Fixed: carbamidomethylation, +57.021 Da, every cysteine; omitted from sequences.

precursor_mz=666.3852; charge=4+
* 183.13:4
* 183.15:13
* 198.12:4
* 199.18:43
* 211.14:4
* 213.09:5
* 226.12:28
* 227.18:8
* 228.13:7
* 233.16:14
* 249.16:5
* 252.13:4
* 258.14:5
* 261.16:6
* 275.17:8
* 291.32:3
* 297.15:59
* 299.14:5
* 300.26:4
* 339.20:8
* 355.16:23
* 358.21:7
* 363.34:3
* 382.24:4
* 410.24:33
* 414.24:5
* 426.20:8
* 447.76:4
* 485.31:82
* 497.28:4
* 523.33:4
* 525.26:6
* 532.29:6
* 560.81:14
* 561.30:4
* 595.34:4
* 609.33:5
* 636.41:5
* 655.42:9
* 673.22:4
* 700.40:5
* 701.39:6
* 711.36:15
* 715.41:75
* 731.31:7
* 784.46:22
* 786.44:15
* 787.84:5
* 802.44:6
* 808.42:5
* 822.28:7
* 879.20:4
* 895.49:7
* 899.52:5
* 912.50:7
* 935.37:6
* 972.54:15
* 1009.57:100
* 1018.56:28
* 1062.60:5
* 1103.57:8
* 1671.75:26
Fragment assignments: 1009.57 (y9) | 485.31 (y4) | 297.15 (int. PAQ) | 199.18 (a2) | 410.24 (int. LPAQ) | 355.16 (int. PQE) | 784.46 (y7) | 655.42 (y6) | 339.20 (int. QLP) | 227.18 (b2) | 426.20 (int. PQEA) | 275.17 (y2) | 895.49 (y8-NH3) | 525.26 (int. PQEAV) | 636.41 (b6) | 258.14 (y2-NH3) | 414.24 (int. KEVG) | 447.76 (y8-H2O++) | 523.33 (b5) | 252.13 (int. GPP)
Hits:
1) LLPAQLPAEKEVGPPLPQEAVPLQK, probability 90%
Molecular formula: C123H204N30O35 | Monoisotopic mass: 2661.5105 Da | Mass error: +0.4 ppm | Explained intensity: 52% | Protein: Extracellular matrix protein 1 (ECM1, Q16610) | Location: 91-115 | Species: Homo sapiens | Neutral mass: 2661.512 Da | Stretches of unproven order: P3-Q5, P7-L16, P17-Q18, A20-V21, P22-L23, Q24-K25

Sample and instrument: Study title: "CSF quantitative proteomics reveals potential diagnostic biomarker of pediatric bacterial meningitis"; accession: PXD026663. Sample species: Homo sapiens. Recorded for this sample: material: cerebrospinal fluid. The protease used was trypsin. The mass spectrometer used for acquisition was Q Exactive. The peak lists were processed by MaxQuant, which moves fragments of known charge to their 1+ m/z.